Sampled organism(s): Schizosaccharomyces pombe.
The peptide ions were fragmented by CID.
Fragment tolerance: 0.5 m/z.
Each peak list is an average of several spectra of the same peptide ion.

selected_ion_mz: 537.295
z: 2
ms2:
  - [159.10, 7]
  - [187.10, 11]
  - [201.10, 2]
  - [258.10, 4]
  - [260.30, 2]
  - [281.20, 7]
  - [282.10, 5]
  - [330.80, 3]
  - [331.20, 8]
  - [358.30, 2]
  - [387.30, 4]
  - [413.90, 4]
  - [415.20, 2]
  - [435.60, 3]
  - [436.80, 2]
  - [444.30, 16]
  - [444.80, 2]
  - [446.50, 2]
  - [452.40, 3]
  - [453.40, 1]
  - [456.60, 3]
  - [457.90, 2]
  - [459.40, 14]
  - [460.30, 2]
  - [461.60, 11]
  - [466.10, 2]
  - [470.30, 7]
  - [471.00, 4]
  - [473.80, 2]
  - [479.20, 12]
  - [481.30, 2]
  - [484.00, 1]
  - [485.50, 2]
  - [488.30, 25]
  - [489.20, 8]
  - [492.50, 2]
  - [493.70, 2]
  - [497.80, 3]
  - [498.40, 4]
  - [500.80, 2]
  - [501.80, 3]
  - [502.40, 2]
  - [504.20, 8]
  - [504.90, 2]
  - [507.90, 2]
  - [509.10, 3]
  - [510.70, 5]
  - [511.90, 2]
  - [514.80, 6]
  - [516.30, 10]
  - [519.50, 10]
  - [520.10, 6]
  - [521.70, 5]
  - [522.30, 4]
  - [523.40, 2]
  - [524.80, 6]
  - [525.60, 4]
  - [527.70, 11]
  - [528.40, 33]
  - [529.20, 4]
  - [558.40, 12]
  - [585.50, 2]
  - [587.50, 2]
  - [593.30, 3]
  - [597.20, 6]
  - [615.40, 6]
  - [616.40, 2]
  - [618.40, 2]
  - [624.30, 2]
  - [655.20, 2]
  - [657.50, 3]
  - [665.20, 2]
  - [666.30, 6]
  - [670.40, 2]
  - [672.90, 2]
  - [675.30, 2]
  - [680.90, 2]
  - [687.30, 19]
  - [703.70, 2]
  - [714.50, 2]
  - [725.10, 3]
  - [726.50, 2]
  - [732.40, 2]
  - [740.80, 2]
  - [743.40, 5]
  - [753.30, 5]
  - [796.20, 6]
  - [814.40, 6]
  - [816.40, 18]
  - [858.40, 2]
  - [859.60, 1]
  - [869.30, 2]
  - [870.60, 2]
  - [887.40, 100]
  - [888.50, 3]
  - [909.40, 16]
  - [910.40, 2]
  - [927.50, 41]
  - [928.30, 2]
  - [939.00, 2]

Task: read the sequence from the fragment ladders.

At charge 2+, a precursor m/z of 537.295 gives a neutral mass of 1072.575 Da.

The y series goes from the C-terminus, and its starting value is water plus a proton (19.018):
y(n) 331.20: +312.18 = possibly R + R
y(n) 459.40: +128.20 = K/Q
y(n) 558.40: +99.00 = V
y(n) 687.30: +128.90 = E
y(n) 816.40: +129.10 = E
y(n) 887.40: +71.00 = A
Interval from the last y ion to the full peptide (MH+): 186.18 = tentatively W, or A + D, or E + G, or S + V, order unknown

Series: b; read from: N-terminus; start: a proton (1.007):
b(n) 187.10: +186.09 = tentatively W, or A + D, or E + G, or S + V, order unknown
b(n) 258.10: +71.00 = A
b(n) 387.30: +129.20 = E
b(n) 516.30: +129.00 = E
b(n) 615.40: +99.10 = V
b(n) 743.40: +128.00 = K/Q
b(n) 814.40: +71.00 = A
b(n) 927.50: +113.10 = L/I
Last b -> MH+ - H2O (whole peptide): 128.07 = K/Q

Sequence with mass gaps: [186.09]AEEV(K/Q)AL(K/Q). L stands for leucine or isoleucine, which have the same mass.

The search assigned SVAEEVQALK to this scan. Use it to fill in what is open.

SV accounts for the 186.09 gap (calc. 186.100).
Its calculated mass is 1072.576 Da, and the precursor gives 1072.575.

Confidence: 99%
Fragment ions:
159.10	a2
187.10	b2
258.10	b3
331.20	y3
387.30	b4
444.30	y8²⁺
459.40	y4
460.30	y4 isotope
488.30	a5
516.30	b5
528.40	prec-H2O²⁺
558.40	y5
597.20	b6-H2O
615.40	b6
616.40	b6 isotope
670.40	y6-NH3
687.30	y6
743.40	b7
814.40	b8
816.40	y7
887.40	y8
888.50	y8 isotope
909.40	b9-H2O
927.50	b9